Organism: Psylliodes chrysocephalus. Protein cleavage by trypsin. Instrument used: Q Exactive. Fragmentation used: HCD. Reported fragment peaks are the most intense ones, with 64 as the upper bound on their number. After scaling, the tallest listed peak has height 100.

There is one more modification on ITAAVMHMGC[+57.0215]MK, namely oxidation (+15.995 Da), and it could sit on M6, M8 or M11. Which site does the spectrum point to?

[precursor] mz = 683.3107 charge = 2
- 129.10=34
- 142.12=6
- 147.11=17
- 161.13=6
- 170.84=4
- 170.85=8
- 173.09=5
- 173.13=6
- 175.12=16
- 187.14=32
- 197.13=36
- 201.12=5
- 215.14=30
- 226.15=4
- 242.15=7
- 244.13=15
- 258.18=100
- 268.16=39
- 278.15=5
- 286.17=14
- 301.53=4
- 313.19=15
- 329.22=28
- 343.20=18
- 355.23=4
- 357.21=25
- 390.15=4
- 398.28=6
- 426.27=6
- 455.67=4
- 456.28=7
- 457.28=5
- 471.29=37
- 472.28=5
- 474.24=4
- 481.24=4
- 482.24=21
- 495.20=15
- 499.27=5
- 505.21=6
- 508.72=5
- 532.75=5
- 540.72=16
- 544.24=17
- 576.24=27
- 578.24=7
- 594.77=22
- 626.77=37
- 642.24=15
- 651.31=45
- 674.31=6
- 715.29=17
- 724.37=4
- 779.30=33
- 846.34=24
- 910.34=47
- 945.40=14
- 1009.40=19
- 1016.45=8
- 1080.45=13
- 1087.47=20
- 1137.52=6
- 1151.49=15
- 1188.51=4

Agreement with y6++ at 390.15, y5 at 642.24 and y6 at 779.30 is found for M8 but not for M6. Supporting ion data: y2 at 278.15 and y4 at 495.20. Fit: M8, not M11. The site of modification is M8; the peptide is ITAAVMHM[+15.9949]GC[+57.0215]MK.

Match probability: 99%
Interpreted peaks:
m/z 147.11: y1
m/z 278.15: y2
m/z 495.20: y4
m/z 642.24: y5
m/z 779.30: y6
m/z 390.15: y6++
m/z 910.34: y7
m/z 455.67: y7++
m/z 1009.40: y8
m/z 505.21: y8++
m/z 1080.45: y9
m/z 540.72: y9++
m/z 1151.49: y10
m/z 576.24: y10++
m/z 626.77: y11++
m/z 215.14: b2
m/z 286.17: b3
m/z 357.21: b4
m/z 456.28: b5
m/z 724.37: b7
m/z 129.10: y1-H2O
m/z 578.24: y5-CH4SO
m/z 846.34: y7-CH4SO
m/z 1016.45: y9-CH4SO
m/z 544.24: y10-CH4SO++
m/z 594.77: y11-CH4SO++
m/z 197.13: b2-H2O
m/z 268.16: b3-H2O
m/z 187.14: a2
m/z 258.18: a3
m/z 329.22: a4
m/z 651.31: prec-CH4SO++
m/z 674.31: prec-H2O++
m/z 173.09: internal TA
m/z 242.15: internal AAV
m/z 244.13: internal TAA
m/z 343.20: internal TAAV